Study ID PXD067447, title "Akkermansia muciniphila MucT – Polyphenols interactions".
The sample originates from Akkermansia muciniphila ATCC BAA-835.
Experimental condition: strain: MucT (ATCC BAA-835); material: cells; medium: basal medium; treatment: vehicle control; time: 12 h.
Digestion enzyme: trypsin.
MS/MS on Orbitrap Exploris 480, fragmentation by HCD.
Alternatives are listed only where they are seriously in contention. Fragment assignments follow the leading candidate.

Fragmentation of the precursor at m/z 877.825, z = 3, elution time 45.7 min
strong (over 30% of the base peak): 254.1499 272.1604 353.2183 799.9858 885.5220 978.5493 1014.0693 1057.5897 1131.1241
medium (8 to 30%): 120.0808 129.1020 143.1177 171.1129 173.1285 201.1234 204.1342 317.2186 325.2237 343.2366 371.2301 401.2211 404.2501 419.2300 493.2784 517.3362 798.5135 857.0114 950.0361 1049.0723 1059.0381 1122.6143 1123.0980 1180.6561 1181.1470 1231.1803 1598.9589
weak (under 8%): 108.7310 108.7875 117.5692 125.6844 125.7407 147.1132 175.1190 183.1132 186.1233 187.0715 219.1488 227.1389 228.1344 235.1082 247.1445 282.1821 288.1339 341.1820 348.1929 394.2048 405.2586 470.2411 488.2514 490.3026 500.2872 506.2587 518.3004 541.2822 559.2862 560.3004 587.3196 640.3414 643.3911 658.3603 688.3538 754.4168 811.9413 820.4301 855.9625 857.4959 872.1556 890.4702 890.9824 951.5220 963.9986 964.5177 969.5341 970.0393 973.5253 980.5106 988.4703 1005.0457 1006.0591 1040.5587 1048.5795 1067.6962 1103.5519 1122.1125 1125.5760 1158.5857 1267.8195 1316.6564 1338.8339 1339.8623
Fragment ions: 120.0808 is immonium F | 129.1020 is y1-H2O | 143.1177 is a2 | 147.1132 is y1 | 171.1129 is b2 | 173.1285 is int(VT-CO) | 183.1132 is int(VT-H2O) | 186.1233 is y2-H2O | 187.0715 is int(GE) | 201.1234 is int(VT) | 204.1342 is y2 | 219.1488 is int(VF-CO) | 235.1082 is int(FS) | 247.1445 is int(VF) | 254.1499 is b3-H2O | 272.1604 is b3 | 282.1821 is int(IPA) | 317.2186 is y3 | 343.2366 is a4 | 348.1929 is int(TVF) | 353.2183 is b4-H2O | 371.2301 is b4 | 404.2501 is y4 | 490.3026 is a5 | 500.2872 is b5-H2O | 517.3362 is y5 | 518.3004 is b5 | 587.3196 is b6-H2O | 658.3603 is b7-H2O | 798.5135 is y8 | 799.9858 is y15²⁺ | 857.0114 is y16²⁺ | 872.1556 is p-NH3³⁺ | 885.5220 is y17²⁺ | 950.0361 is y18²⁺ | 969.5341 is y19-H2O²⁺ | 970.0393 is y19-NH3²⁺ | 978.5493 is y19²⁺ | 1014.0693 is y20²⁺ | 1048.5795 is y21-H2O²⁺ | 1049.0723 is b21-H2O²⁺ | 1057.5897 is y21²⁺ | 1067.6962 is y10 | 1122.1125 is y22-H2O²⁺ | 1122.6143 is y22-NH3²⁺ | 1131.1241 is y22²⁺ | 1180.6561 is y23²⁺ | 1231.1803 is y24²⁺ | 1267.8195 is y12 | 1338.8339 is y13 | 1598.9589 is y15
Plausible peptides:
1. AVTVFSAGEGNPYASIRIPALLSIGK (confidence 99%)
Elemental formula: C120H195N31O35; Share of listed intensity explained: 81%; Cleavages seen: 19 of 25; From protein: exo-alpha-sialidase (Amuc_0625, B2UPI5); Location: 50-75; Protein's organism: Akkermansia muciniphila; Observed mass: 2630.453 Da